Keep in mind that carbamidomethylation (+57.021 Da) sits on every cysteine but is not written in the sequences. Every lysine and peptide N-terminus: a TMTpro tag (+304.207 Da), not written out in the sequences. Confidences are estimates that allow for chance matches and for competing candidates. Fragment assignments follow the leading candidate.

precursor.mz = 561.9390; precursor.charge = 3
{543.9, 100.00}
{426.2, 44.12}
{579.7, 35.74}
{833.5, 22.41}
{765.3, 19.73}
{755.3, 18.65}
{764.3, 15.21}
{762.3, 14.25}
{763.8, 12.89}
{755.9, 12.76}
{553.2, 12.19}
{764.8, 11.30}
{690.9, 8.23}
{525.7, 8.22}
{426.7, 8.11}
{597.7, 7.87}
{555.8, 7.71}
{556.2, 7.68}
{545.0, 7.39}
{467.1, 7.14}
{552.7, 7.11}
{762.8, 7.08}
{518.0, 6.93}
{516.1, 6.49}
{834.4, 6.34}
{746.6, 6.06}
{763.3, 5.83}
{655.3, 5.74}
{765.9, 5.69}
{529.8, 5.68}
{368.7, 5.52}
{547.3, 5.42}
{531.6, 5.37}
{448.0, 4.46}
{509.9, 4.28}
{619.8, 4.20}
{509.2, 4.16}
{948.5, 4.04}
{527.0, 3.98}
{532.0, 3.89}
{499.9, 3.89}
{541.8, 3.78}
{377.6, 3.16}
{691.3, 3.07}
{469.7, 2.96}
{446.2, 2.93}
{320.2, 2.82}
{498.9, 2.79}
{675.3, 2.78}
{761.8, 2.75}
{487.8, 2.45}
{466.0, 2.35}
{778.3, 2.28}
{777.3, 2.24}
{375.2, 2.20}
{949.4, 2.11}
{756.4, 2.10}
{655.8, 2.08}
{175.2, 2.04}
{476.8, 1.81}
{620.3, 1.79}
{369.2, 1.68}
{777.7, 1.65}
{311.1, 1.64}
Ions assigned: 175.2 is y1 | 375.2 is y3 | 446.2 is y4 | 675.3 is y6 | 833.5 is y8 | 948.5 is y9 | 426.2 is b4^2 | 619.8 is b8^2 | 655.3 is b9^2 | 690.9 is b10^2 | 755.3 is b11^2 | 949.4 is y9 isotope
Assignment: CRDDSATQAAER (confident)
Mods: only the fixed ones
Molecular formula: C59[13C]7H111N21[15N]2O26S
Monoisotopic mass: 1682.7967 Da
Precursor error: -0.9 ppm
Matched intensity: 22%
Bond coverage: 7 of 11
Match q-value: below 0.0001
Protein's organism: Streptomyces formicae
Order not shown by the fragments: C1-D3, S5-A6, T7-Q8

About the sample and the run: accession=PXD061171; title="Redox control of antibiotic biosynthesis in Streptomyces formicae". Taxonomy: Streptomyces formicae. The sample: material: whole-cell biomass; medium: SFM agar; time: 5 days growth. Digested with trypsin. For these measurements the instrument was Orbitrap Eclipse and fragmentation was done by CID. Fragment tolerance: 0.5 m/z.